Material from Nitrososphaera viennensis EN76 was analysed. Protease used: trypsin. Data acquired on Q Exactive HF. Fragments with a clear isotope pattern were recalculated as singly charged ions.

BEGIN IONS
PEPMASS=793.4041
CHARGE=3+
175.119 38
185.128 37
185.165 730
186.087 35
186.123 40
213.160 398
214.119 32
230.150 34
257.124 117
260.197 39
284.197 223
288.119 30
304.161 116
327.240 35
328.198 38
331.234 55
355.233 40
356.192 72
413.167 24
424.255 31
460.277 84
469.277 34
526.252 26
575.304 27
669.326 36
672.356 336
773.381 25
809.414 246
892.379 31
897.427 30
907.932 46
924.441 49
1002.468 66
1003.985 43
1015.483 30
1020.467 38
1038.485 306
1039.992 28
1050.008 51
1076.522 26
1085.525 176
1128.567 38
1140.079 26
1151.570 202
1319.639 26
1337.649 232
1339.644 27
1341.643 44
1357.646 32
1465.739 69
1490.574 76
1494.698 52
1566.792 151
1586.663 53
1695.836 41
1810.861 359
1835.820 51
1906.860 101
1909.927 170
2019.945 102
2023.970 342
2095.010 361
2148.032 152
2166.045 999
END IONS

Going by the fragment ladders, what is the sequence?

The neutral mass of the precursor (m/z 793.4041, 3+) is 2377.190 Da.

y ions, from the C-terminus, starting at water plus a proton (19.018):
y2 260.197: +241.179 = tentatively K + L/I, order unknown
y3 331.234: +71.037 = A
y4 460.277: +129.043 = E
y5 575.304: +115.027 = D
y6 672.356: +97.052 = P
y7 809.414: +137.058 = H
y8 924.441: +115.027 = D
y9 1038.485: +114.044 = N
y10 1151.570: +113.085 = L/I
y11 1337.649: +186.079 = W
y12 1465.739: +128.090 = K
y13 1566.792: +101.053 = T
y14 1695.836: +129.044 = E
y15 1810.861: +115.025 = D
y16 1909.927: +99.066 = V
y17 2023.970: +114.043 = N
y18 2095.010: +71.040 = A
y19 2166.045: +71.035 = A
Subtracting the last y ion from MH+: 212.15 = tentatively L/I + V, order unknown

Here is the b series, read from the N-terminus and starting from a proton (1.007):
b2 213.160: +212.153 = tentatively L/I + V, order unknown
b3 284.197: +71.037 = A
b4 355.233: +71.036 = A
b5 469.277: +114.044 = N

Result: {212.153}AANVDETKWLNDHPDEA{241.179}, incomplete where a mass is shown. Any L could be I.

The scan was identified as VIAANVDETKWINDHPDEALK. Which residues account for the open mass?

VI accounts for the 212.153 gap (calc. 212.152).
LK accounts for the 241.179 gap (calc. 241.179).
Total: 2377.191 Da calculated, 2377.190 Da from the precursor.

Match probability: 99%
Fragment annotation: 260.197 -> y2, 331.234 -> y3, 460.277 -> y4, 575.304 -> y5, 672.356 -> y6, 809.414 -> y7, 924.441 -> y8, 1038.485 -> y9, 1151.570 -> y10, 1337.649 -> y11, 669.326 -> y11(2+), 1465.739 -> y12, 1566.792 -> y13, 1695.836 -> y14, 1810.861 -> y15, 1909.927 -> y16, 2023.970 -> y17, 2095.010 -> y18, 2166.045 -> y19, 213.160 -> b2, 284.197 -> b3, 355.233 -> b4, 469.277 -> b5, 1020.467 -> y9-H2O, 1319.639 -> y11-H2O, 897.427 -> y15-NH3(2+), 1003.985 -> y17-NH3(2+), 2148.032 -> y19-H2O, 1015.483 -> b18-H2O(2+), 185.165 -> a2, 327.240 -> a4, 185.128 -> internal IA, 186.087 -> internal AN, 186.123 -> internal NV-CO, 214.119 -> internal NV, 230.150 -> internal TK, 257.124 -> internal AAN, 356.192 -> internal AANV, 413.167 -> internal PDEA, 526.252 -> internal PDEAL